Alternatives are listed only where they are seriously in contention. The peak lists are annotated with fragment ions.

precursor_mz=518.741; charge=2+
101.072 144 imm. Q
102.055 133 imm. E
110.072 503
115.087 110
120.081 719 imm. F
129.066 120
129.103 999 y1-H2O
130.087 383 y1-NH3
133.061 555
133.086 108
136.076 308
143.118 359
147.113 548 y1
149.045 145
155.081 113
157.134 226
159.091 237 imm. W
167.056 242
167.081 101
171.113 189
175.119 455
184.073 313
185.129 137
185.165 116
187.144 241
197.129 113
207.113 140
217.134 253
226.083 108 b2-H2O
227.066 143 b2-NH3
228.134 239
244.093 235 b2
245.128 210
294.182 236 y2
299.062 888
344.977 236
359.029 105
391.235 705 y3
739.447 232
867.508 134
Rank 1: DQESWPFK
Confidence: confident, 98%
Elemental formula: C48H65N11O15 | Monoisotopic mass: 1035.4662 Da | Explained intensity: 40% | Bond coverage: 4 of 7 | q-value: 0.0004 | Protein: non-chaperonin molecular chaperone ATPase (hsp70-2, Q7RW06) | Protein's organism: Neurospora crassa | Precursor neutral mass: 1035.467 Da

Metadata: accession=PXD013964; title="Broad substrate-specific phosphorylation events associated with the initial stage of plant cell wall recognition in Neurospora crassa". The sample was taken from Neurospora crassa. Experimental condition: strain: FGSC 2489; genotype: wild type; medium: Vogel's salts, pre-grown on 2% sucrose; treatment: glucomannodextrins; dose: 2 mM; time: 2 minute; extract: IMAC phosphopeptide enrichment. Protease used: trypsin. The mass spectrometer used for acquisition was Q Exactive.